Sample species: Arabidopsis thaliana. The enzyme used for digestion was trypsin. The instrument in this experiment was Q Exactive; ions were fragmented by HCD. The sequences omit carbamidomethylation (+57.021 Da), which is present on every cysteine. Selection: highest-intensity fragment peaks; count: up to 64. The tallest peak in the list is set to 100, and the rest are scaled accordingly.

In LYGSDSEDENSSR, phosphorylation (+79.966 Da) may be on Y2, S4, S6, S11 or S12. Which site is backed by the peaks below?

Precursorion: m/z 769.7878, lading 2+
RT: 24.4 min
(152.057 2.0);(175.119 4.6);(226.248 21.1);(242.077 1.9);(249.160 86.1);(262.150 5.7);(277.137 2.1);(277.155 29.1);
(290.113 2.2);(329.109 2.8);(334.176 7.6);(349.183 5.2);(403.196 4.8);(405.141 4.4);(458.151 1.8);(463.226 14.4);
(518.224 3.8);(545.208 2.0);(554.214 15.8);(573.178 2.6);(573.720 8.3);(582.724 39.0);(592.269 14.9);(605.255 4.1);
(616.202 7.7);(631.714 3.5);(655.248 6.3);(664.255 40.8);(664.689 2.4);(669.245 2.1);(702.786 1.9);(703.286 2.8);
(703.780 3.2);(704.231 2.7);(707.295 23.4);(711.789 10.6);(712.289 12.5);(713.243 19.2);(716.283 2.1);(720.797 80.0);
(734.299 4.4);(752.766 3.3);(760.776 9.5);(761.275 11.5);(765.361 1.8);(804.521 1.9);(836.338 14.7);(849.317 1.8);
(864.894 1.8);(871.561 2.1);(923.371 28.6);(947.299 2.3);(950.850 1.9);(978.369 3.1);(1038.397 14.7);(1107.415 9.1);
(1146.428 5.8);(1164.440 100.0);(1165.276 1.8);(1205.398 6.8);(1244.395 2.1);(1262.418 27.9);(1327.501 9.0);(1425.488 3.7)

Site = S4; peptide = LYGS[Phospho]DSEDENSSR. Fits S4, not Y2: b2 at 277.155, b3 at 334.176 and y11 at 1262.418. When tested against b5 at 616.202, y8 at 923.371 and y9 at 1038.397, the placement at S4 holds and the placement at S6 does not. What is seen for y5 at 592.269, y6 at 707.295 and y8 at 923.371 fits S4 and does not fit S11.

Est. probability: 99%
Assigned peaks:
175.119 → y1
262.150 → y2
349.183 → y3
463.226 → y4
592.269 → y5
707.295 → y6
836.338 → y7
923.371 → y8
1038.397 → y9
1205.398 → y10
1262.418 → y11
631.714 → y11++
1425.488 → y12
713.243 → y12++
277.155 → b2
334.176 → b3
616.202 → b5
947.299 → b8
1107.415 → y10-H3PO4
554.214 → y10-H3PO4++
1164.440 → y11-H3PO4
582.724 → y11-H3PO4++
1327.501 → y12-H3PO4
664.255 → y12-H3PO4++
403.196 → b4-H3PO4
518.224 → b5-H3PO4
605.255 → b6-H3PO4
734.299 → b7-H3PO4
978.369 → b9-H3PO4
249.160 → a2
720.797 → parent-H3PO4++
760.776 → parent-H2O++
761.275 → parent-NH3++